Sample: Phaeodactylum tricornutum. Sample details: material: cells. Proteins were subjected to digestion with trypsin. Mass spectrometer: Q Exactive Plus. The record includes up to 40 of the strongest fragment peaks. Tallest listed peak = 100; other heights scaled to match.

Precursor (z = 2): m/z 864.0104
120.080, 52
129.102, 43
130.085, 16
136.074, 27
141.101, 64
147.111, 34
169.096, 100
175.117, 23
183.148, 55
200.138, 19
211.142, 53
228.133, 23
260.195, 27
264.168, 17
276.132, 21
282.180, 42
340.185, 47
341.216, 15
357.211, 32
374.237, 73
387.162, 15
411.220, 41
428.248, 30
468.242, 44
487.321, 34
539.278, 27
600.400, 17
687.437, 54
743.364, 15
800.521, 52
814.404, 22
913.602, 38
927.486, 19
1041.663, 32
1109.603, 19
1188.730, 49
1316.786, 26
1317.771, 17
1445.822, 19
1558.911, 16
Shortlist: {"APLEQFQILSLINIK": "very high"}
Elemental formula: C81H135N19O22 | Monoisotopic mass: 1726.0029 Da | Precursor mass error: +1.9 ppm | Intensity explained: 93% | Backbone bonds with an ion: 13 of 14 | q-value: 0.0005 | Source protein: ATP synthase subunit a (atp6, A0A6G7IVM1) | Measured neutral mass: 1726.006 Da | Residues the ladder does not order: A1-P2
Assigned peaks:
120.080, 52 = immonium F
129.102, 43 = y1-H2O
130.085, 16 = y1-NH3
136.074, 27 = n/a
141.101, 64 = a2
147.111, 34 = y1
169.096, 100 = b2
175.117, 23 = n/a
183.148, 55 = internal-PL-CO
200.138, 19 = internal-IN-CO
211.142, 53 = internal-PL
228.133, 23 = internal-IN
260.195, 27 = y2
264.168, 17 = b3-H2O
276.132, 21 = internal-QF
282.180, 42 = b3
340.185, 47 = internal-PLE
341.216, 15 = internal-LIN
357.211, 32 = y3-NH3
374.237, 73 = y3
387.162, 15 = n/a
411.220, 41 = b4
428.248, 30 = internal-SLIN
468.242, 44 = internal-PLEQ
487.321, 34 = y4
539.278, 27 = b5
600.400, 17 = y5
687.437, 54 = y6
743.364, 15 = internal-PLEQFQ
800.521, 52 = y7
814.404, 22 = b7
913.602, 38 = y8
927.486, 19 = b8
1041.663, 32 = y9
1109.603, 19 = n/a
1188.730, 49 = y10
1316.786, 26 = y11
1317.771, 17 = n/a
1445.822, 19 = y12
1558.911, 16 = y13